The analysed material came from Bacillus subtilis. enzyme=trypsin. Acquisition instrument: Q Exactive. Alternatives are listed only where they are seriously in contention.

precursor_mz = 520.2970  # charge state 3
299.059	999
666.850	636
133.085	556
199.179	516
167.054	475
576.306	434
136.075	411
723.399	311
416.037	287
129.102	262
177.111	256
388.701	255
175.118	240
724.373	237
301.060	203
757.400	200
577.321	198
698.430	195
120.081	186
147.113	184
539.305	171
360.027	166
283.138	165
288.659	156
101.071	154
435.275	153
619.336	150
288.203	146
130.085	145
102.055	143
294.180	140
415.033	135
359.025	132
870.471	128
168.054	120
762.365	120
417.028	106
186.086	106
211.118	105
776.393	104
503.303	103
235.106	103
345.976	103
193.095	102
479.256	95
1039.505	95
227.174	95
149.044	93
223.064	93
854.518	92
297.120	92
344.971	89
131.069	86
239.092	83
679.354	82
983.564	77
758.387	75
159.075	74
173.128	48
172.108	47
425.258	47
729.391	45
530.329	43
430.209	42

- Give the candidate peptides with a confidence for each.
  IIARPFVGEPGQFK (99%)

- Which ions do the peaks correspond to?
  y1 (147.113), y2 (294.180), y4 (479.256), y5 (576.306), y5^2 (288.659), y7 (762.365), y12^2 (666.850), y13^2 (723.399), b2 (227.174), b6 (698.430), b8 (854.518), b9 (983.564), y1-18 (129.102), y1-17 (130.085), a2 (199.179), int. PGQ (283.138), int. PGQF (430.209), immonium Q (101.071), immonium E (102.055), immonium F (120.081)

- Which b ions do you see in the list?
  b2, b6, b8 and b9.

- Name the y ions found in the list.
  y1, y2, y4, y5, y7, y12 and y13.

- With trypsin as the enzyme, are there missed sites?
  The peptide contains none.